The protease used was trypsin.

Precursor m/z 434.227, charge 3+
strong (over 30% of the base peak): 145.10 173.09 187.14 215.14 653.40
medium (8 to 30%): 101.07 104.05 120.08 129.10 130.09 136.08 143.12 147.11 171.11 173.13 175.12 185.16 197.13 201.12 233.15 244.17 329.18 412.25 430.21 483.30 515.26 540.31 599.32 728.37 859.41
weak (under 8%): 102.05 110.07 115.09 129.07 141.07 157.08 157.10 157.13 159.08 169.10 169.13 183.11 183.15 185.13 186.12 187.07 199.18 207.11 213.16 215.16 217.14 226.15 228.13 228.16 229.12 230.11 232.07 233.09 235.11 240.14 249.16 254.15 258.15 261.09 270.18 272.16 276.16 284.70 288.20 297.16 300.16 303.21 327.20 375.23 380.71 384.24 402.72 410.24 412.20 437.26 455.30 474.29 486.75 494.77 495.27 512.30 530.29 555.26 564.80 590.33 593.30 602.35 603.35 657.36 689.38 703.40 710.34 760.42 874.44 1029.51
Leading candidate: TAVGIMESSHIR
Confidence: secure
Mods: none | Elemental formula: C54H93N17O18S | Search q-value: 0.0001 | Order taken from the database: T1-A2, S9-H10
Marked peaks: {"145.10": "a(2)+", "173.09": "b(2)+", "859.41": "y(7)+", "728.37": "y(6)+", "599.32": "y(5)+", "244.17": "a(3)+", "430.21": "y(7)++", "329.18": "b(4)+", "175.12": "y(1)+", "104.05": "imm. M", "515.26": "y(9)++", "270.18": "int. VGI", "512.30": "y(4)+", "1029.51": "y(9)+", "564.80": "y(10)++", "228.13": "int. AVG", "288.20": "y(2)+", "110.07": "imm. H", "102.05": "imm. E", "254.15": "b(3)-H2O+", "495.27": "y(4)-NH3+", "486.75": "y(8)++", "272.16": "b(3)+"}